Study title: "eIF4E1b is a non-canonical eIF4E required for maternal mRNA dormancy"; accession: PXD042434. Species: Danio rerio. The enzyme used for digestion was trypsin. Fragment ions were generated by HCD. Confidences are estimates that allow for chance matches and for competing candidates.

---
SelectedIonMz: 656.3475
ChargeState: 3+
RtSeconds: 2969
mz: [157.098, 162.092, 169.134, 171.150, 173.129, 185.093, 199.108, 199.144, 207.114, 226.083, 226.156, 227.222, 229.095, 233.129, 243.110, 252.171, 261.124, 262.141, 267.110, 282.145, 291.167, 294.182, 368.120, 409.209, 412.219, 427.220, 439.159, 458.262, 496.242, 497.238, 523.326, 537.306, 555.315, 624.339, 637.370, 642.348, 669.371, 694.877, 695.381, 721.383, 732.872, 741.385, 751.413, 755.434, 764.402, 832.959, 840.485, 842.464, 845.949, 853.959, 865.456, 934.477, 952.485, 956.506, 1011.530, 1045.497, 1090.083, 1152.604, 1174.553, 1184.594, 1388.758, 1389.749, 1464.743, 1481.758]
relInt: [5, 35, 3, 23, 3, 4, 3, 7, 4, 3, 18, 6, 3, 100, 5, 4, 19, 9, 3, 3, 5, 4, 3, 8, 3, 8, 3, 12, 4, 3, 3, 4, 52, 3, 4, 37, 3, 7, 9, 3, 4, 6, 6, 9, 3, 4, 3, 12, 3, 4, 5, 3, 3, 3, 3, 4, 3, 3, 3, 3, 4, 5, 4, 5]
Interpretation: (+26.02)-AYPKPTVNNNSISPPVDK (confidence 85%)
Calculated mass: 1966.0160 Da; Source protein: Eukaryotic translation initiation factor 4E-binding protein 1 (eif4ebp1, Q6PFS8); Position in protein: 91-108; Protein's organism: Danio rerio; Observed mass: 1966.021 Da
Explained peaks: a2 at 233.129, y5 at 555.315, y6 at 642.348, b2 at 261.124, internal PK at 226.156, y8 at 842.464, y4 at 458.262, y7 at 755.434, y2 at 262.141, internal PPVD at 409.209, y14^2+ at 741.385, y14 at 1481.758, internal SP-CO at 157.098, y16^2+ at 853.959, y14-NH3^2+ at 732.872, y5-H2O at 537.306, internal PPV at 294.182, internal SP at 185.093, y14-NH3 at 1464.743, internal PKPTVN at 637.370, y9 at 956.506, internal PKPTV at 523.326, b9 at 1011.530, internal SPP at 282.145, internal PT at 199.108, internal NN at 229.095, y11 at 1184.594, internal PTVN at 412.219, y6-H2O at 624.339